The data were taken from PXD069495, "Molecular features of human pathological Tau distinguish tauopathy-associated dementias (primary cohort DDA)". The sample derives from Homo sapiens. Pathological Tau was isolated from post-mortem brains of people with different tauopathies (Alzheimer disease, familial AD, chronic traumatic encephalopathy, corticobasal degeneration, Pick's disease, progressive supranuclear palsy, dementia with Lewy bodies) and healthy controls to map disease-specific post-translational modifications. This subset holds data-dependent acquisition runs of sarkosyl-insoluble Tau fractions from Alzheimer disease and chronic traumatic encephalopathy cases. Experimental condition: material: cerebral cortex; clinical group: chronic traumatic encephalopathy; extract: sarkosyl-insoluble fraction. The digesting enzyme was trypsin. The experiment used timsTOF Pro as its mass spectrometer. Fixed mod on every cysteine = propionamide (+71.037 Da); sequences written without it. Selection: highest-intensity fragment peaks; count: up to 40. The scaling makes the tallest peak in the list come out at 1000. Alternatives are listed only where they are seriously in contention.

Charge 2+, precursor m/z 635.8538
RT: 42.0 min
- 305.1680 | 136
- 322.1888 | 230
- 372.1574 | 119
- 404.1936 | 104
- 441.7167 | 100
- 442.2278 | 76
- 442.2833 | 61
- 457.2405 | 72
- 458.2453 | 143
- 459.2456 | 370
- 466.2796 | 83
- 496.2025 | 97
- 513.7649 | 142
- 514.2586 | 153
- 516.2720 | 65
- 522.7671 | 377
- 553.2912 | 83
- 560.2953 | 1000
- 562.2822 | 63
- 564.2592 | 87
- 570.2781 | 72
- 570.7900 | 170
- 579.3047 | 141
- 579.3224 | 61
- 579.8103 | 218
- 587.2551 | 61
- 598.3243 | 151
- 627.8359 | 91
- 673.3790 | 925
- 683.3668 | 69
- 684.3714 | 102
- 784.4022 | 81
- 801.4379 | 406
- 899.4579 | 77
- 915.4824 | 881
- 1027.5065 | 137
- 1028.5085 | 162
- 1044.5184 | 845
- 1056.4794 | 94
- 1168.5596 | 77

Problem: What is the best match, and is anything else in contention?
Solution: {"LLENQITHFR": 0.99}

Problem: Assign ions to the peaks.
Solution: 322.1888 y2, 457.2405 internal NQIT, 458.2453 y7++, 459.2456 y3, 513.7649 y8-H2O++, 514.2586 y8-NH3++, 522.7671 y8++, 560.2953 y4, 570.7900 y9-NH3++, 579.3047 y9++, 598.3243 b5, 673.3790 y5, 784.4022 y6-NH3, 801.4379 y6, 915.4824 y7, 1027.5065 y8-NH3, 1028.5085 y8-NH3 13C, 1044.5184 y8

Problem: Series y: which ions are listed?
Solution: y2, y3, y4, y5, y6, y7, y8 and y9.

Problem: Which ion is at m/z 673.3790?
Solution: m/z 673.3790 = y5; the last 5 residues (ITHFR), charge 1+.